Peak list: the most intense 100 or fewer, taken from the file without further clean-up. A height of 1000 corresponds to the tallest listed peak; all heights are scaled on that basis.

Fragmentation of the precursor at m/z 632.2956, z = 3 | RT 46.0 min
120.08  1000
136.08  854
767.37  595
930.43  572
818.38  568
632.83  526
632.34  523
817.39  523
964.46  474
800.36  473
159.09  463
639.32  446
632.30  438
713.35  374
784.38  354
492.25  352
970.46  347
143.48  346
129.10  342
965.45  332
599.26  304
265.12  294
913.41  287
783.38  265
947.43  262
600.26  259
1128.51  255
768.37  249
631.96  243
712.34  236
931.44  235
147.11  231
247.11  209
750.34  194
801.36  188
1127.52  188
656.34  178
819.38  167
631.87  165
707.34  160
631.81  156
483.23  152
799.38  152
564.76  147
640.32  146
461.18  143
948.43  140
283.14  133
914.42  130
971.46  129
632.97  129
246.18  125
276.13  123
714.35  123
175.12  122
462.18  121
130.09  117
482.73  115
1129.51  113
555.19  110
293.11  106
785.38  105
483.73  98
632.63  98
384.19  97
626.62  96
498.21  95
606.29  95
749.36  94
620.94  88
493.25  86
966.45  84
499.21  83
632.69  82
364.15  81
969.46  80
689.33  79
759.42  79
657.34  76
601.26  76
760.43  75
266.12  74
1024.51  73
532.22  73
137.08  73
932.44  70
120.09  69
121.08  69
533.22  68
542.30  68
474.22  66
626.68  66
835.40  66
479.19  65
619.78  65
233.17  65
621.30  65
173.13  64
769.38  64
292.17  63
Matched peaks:
147.11 y1
246.18 y2
606.29 y5
707.34 y6
818.38 y7
483.23 y8++
1128.51 y9
564.76 y9++
292.17 b2
492.25 b4
639.32 b5
767.37 b6
384.19 b6++
930.43 b7
129.10 y1-H2O
130.09 y1-NH3
689.33 y6-H2O
800.36 y7-H2O
947.43 y8-H2O
474.22 y8-H2O++
619.78 y10-H2O++
621.30 b5-H2O
749.36 b6-H2O
750.34 b6-NH3
913.41 b7-NH3
626.62 prec-NH3+++
265.12 YE-CO internal
276.13 FQ internal
293.11 YE internal
364.15 YEA internal
120.08 immonium F
136.08 immonium Y
121.08 immonium F M+1
137.08 immonium Y M+1
266.12 YE-CO internal M+1
483.73 y8++ M+1
493.25 b4 M+1
640.32 b5 M+1
768.37 b6 M+1
801.36 y7-H2O M+1
819.38 y7 M+1
914.42 b7-NH3 M+1
931.44 b7 M+1
932.44 b7 M+2
948.43 y8-H2O M+1
1129.51 y9 M+1
Top hit: KYEAFQYFQ[Ammonia-loss]TC[Carbamidomethyl]EAVK (70%)
Measured neutral mass: 1893.865 Da

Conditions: The sample was obtained from Caenorhabditis elegans. Sample details: treatment: BS3 cross-linking; dose: 0.5 mM BS3; extract: in-gel trypsin digest of cross-linked bands. Digest: trypsin. Spectra from Orbitrap Ascend.